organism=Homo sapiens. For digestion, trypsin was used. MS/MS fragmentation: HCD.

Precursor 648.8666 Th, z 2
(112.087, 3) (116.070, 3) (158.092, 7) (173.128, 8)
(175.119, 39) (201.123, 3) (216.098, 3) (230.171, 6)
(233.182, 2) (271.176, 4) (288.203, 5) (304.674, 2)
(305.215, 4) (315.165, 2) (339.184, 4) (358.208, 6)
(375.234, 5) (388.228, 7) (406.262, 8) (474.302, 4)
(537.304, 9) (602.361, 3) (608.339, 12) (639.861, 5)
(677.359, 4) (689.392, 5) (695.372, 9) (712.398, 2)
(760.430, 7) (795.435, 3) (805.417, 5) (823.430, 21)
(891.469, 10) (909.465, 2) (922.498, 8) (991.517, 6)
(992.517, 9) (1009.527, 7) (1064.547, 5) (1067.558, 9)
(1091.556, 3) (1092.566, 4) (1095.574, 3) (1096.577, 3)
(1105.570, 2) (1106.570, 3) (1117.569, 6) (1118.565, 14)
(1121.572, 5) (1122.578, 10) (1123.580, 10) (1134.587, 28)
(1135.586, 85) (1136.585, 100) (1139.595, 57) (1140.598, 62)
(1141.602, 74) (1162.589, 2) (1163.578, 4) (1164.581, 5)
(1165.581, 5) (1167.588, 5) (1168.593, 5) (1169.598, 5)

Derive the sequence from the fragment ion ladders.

Precursor m/z 648.8666, charge 2+, neutral mass 1295.719 Da.

y ions in order from the C-terminus, measured from water plus a proton (19.018):
y1 175.119: +156.101 = R
y2 288.203: +113.084 = L/I
y3 375.234: +87.031 = S
y4 474.302: +99.068 = V
y5 602.361: +128.059 = Q
y6 689.392: +87.031 = S
y7 760.430: +71.038 = A
y8 891.469: +131.039 = M
Gap between the last y ion and the whole peptide (MH+): 405.26 = T with the terminal +304.21

b series, read from the N-terminus, beginning at a proton (1.007):
b1 406.262: +405.255 = T with the terminal +304.21
b2 537.304: +131.042 = M
b3 608.339: +71.035 = A
b4 695.372: +87.033 = S
b5 823.430: +128.058 = Q
b6 922.498: +99.068 = V
b7 1009.527: +87.029 = S
Mass difference, last b ion to MH+ minus H2O: 269.19 = perhaps L/I + R (order unknown)

With a calculated mass of 1295.719 Da, (tmtpro)-TMASQVSIR is the matched peptide. The mass differences alone cannot distinguish L from I.

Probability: 0.99
Annotation: 175.12 (y1), 823.43 (b5), 608.34 (b3), 891.47 (y8), 537.30 (b2), 695.37 (b4), 922.50 (b6), 406.26 (b1), 1009.53 (b7), 760.43 (y7), 158.09 (y1-17), 991.52 (b7-18), 358.21 (y3-17), 639.86 (precursor-18^2), 805.42 (b5-18), 689.39 (y6), 288.20 (y2), 375.23 (y3), 271.18 (y2-17), 677.36 (b4-18), 474.30 (y4), 305.22 (cleaved tag), 602.36 (y5), 112.09 (immonium R-17), 795.44 (a5), 315.17 (SQV internal)